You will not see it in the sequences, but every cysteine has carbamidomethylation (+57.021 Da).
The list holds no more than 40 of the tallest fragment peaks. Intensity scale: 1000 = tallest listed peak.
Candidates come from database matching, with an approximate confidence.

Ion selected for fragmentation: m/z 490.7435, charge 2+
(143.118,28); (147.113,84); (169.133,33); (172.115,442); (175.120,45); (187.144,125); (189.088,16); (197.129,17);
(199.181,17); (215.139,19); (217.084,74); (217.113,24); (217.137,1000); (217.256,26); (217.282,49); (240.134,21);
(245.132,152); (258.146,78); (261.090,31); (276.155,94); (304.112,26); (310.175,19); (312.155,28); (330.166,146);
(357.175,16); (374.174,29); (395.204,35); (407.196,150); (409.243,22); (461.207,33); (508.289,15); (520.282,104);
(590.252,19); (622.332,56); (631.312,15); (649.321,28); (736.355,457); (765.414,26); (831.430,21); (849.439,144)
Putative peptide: MLSEIMEK
ID confidence: 99%
Modifications: none | Elemental formula: C41H73N9O14S2 | Calculated monoisotopic mass: 979.4718 Da | Bond coverage: 7 of 7 | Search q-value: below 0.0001
Ions assigned: 217.137 a2, 736.355 y6, 245.132 b2, 407.196 y3, 330.166 internal-LSE, 849.439 y7, 520.282 y4, 276.155 y2, 147.113 y1, 258.146 y2-H2O, 461.207 b4, 261.090 internal-ME, 374.174 internal-EIM, 312.155 internal-LSE-H2O, 649.321 y5, 831.430 y7-H2O, 631.312 y5-H2O

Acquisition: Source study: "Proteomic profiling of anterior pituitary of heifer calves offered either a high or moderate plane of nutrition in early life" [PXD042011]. Species: Bos taurus. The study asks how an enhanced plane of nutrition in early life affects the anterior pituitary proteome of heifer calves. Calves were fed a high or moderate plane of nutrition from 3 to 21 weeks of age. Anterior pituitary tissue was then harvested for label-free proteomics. Frozen pituitary tissue was bead-homogenised and the protein extracted, then digested with the PreOmics iST kit. Label-free LC-MS/MS used an M-Class UPLC coupled to a Q Exactive HF-X in random order. Proteins were quantified with MaxQuant. The sample: material: anterior pituitary; time: 21 weeks of age. Proteolytic enzyme: trypsin. Fragmentation used: HCD.